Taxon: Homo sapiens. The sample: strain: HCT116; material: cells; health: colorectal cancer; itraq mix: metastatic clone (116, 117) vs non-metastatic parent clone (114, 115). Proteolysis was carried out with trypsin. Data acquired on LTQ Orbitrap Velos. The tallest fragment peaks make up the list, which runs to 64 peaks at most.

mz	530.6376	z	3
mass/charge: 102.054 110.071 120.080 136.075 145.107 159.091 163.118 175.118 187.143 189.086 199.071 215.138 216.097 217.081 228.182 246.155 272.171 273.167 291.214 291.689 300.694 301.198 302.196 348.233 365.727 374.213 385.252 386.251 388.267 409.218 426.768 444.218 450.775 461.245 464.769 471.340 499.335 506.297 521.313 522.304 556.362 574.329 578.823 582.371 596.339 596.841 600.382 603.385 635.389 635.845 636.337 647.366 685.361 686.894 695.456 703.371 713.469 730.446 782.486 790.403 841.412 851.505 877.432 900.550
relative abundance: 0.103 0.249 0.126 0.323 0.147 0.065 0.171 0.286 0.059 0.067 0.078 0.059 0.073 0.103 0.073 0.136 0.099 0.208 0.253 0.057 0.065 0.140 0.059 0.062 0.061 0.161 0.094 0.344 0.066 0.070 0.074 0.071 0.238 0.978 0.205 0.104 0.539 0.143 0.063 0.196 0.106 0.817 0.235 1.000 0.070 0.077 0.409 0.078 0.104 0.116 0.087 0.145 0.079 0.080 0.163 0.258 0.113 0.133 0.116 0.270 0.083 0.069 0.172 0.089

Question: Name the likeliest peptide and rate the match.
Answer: (itraq4)-QLLTLSSELSQAR
Confidence: confident

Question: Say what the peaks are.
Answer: 102.05: imm E; 175.12: y1; 187.14: int(LT-28); 189.09: int(SE-28); 199.07: int(SE-18); 215.14: int(LT); 216.10: int(SQ); 217.08: int(SE); 246.16: y2; 273.17: b1; 374.21: y3; 386.25: b2; 444.22: y4-17; 461.25: y4; 471.34: a3; 499.34: b3; 574.33: y5; 582.37: b4-18; 600.38: b4; 685.36: y6-18; 695.46: b5-18; 703.37: y6; 713.47: b5; 782.49: b6-18; 790.40: y7; 877.43: y8

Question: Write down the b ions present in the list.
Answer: b1, b2, b3, b4 and b5.